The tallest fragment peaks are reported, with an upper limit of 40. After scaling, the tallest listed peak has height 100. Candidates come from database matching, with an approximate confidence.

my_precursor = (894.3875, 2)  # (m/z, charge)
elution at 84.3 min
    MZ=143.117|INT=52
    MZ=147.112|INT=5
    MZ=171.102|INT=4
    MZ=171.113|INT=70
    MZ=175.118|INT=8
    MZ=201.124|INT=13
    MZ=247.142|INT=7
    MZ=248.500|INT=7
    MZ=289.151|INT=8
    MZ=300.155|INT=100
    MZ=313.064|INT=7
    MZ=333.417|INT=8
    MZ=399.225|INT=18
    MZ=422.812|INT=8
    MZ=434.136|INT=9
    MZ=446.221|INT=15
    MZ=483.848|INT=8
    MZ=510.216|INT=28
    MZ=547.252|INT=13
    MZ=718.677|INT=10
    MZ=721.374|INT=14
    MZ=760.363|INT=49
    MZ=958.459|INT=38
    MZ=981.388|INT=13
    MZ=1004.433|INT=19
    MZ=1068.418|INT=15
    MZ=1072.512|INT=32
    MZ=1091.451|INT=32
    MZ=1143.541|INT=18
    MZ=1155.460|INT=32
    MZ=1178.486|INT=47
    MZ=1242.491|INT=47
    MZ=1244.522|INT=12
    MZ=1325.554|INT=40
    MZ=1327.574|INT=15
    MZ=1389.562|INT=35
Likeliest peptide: GIEVFSSSNQNDGMM(ox)R
Assignment confidence: low, 50%
Close rivals: GIEVFSSSNQNDGM(ox)MR - low, 50%
The site of the modification is ambiguous.
From protein: Lipoprotein (B9G79_08950, A0A1Z3N883)
Residues: 76-91
Matched peaks (first sequence): a2 at 143.117, b2 at 171.113, y1 at 175.118, internal-VF at 247.142, b3 at 300.155, b4 at 399.225, y4-64 at 446.221, y4 at 510.216, y8 at 981.388, y9 at 1068.418, y10-64 at 1091.451, y10 at 1155.460, y11-64 at 1178.486, y11 at 1242.491, y12-64 at 1325.554, y12 at 1389.562

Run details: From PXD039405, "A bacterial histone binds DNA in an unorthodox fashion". Sample conditions: organism: Bdellovibrio bacteriovorus; material: cells; extract: whole cell extract; method: Q Exactive, HCD, 120 min gradient. Enzyme: trypsin. For these spectra the fragmentation method was HCD.